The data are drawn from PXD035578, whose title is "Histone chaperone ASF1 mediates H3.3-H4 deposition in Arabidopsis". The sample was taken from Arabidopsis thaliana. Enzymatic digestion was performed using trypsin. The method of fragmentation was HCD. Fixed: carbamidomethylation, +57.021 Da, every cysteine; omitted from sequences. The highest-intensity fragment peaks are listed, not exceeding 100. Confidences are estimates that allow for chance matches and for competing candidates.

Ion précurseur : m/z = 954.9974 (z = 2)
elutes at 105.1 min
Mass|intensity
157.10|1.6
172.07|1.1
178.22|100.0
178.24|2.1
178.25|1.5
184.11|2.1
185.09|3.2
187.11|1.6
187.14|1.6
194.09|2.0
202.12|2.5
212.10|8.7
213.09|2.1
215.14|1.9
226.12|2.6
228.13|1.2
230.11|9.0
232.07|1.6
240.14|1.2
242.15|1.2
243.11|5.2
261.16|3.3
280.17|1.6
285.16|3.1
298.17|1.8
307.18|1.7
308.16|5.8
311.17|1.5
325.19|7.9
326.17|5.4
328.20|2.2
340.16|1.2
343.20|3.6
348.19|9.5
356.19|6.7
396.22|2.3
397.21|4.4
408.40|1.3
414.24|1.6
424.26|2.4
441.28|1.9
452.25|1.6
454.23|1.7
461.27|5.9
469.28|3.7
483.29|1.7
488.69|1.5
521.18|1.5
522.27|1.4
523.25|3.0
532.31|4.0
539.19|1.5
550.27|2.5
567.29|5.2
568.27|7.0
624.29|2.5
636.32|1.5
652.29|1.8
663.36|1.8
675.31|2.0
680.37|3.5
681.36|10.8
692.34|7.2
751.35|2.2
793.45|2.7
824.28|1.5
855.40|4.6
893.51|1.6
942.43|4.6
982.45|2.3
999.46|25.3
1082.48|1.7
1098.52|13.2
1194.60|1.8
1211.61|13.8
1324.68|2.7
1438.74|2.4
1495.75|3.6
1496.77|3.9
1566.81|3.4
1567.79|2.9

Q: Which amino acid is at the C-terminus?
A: Lysine, written K.

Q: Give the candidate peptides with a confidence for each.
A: {"QTIAGNILVGSYCALSNK": "99%"}

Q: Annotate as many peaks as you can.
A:
  157.10 int(VG)
  172.07 int(GN)
  187.14 int(TI-CO)
  202.12 a2
  212.10 b2-H2O
  213.09 b2-NH3
  215.14 int(TI)
  228.13 int(NI)
  230.11 b2
  232.07 int(CA)
  242.15 int(IAG)
  243.11 int(AGN)
  261.16 y2
  285.16 int(GNI)
  325.19 b3-H2O
  326.17 b3-NH3
  343.20 b3
  348.19 y3
  356.19 int(IAGN)
  396.22 b4-H2O
  397.21 b4-NH3
  414.24 b4
  454.23 b5-NH3
  461.27 y4
  532.31 y5
  567.29 b6-H2O
  568.27 b6-NH3
  675.31 y6-NH3
  680.37 b7-H2O
  681.36 b7-NH3
  692.34 y6
  793.45 b8-H2O
  855.40 y7
  893.51 b9-NH3
  942.43 y8
  999.46 y9
  1098.52 y10
  1211.61 y11
  1324.68 y12
  1438.74 y13
  1495.75 y14
  1496.77 y14+i

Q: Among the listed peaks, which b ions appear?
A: b2, b3 and b4.

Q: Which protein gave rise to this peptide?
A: Eukaryotic translation initiation factor 6-2 (EIF6-2, Q9M060), residues 140 to 157.